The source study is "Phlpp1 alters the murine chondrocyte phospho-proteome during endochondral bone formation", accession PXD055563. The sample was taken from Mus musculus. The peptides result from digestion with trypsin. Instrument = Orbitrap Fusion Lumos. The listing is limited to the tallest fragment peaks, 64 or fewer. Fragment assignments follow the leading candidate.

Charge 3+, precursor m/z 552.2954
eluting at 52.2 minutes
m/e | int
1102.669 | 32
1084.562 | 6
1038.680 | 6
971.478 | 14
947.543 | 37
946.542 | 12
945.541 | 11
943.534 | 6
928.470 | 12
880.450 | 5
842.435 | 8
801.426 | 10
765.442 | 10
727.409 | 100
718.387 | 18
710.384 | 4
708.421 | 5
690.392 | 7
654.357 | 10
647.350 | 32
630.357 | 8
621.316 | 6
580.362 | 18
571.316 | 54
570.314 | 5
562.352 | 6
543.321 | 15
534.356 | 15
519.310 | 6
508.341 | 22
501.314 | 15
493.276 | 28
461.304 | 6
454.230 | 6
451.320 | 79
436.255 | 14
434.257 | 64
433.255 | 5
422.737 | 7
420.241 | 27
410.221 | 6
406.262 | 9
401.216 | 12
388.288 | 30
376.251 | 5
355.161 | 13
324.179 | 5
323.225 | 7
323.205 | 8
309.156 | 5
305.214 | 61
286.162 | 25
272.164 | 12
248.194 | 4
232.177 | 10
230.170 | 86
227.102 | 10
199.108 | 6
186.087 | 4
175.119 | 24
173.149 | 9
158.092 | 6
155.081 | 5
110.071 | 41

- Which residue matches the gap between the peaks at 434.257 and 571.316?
  The gap equals 137.059 and corresponds to histidine (H), which has a residue mass of 137.059.

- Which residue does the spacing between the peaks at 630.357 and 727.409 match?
  The difference is 97.052, which corresponds to proline (P), residue mass 97.053.

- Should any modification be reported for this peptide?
  Yes - a TMTpro tag on the N-terminus.

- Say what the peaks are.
  175.12 = y1 +R, 501.31 = y4 +QVV, 630.36 = y5 +E, 727.41 = y6 +P, 842.44 = y7 +D, 971.48 = y8 +E, 1084.56 = y9 +I, 434.26 = b1 +[TMTpro]-E, 571.32 = b2 +H, 286.16 = b2(2+), 928.47 = b5 +IED, 158.09 = y1-NH3, 710.38 = y6-NH3, 406.26 = a1, 543.32 = a2, 355.16 = int(PEQ), 454.23 = int(PEQV), 110.07 = imm H, 305.21 = intact tag

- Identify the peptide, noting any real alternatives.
  #1 [TMTpro]-EHIEDPEQVVR, 99%

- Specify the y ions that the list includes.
  y1, y4, y5, y6, y7, y8 and y9.